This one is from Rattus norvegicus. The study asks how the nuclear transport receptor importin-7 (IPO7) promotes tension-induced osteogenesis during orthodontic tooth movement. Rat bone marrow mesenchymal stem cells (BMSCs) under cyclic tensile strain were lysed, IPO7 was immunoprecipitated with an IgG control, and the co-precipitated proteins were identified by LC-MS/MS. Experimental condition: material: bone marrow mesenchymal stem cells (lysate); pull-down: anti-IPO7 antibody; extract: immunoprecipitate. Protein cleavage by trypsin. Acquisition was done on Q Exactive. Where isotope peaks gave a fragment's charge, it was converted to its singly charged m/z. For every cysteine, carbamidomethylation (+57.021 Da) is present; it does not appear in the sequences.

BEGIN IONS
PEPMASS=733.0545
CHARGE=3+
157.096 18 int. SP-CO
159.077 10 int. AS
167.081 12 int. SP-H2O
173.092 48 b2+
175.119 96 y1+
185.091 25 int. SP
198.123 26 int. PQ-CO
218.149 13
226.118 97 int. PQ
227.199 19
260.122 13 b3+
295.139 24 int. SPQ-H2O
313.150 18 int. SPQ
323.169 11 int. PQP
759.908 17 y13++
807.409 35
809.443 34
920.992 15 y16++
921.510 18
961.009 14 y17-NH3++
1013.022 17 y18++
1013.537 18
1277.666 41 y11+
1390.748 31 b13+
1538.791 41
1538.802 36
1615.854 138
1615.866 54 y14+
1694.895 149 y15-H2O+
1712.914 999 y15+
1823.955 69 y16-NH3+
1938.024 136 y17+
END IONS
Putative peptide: TASPQPPQLSNLRPPSHVDR, 99%
Modifications: none; Error: +0.8 ppm; Intensity explained: 85%; Measured neutral mass: 2196.142 Da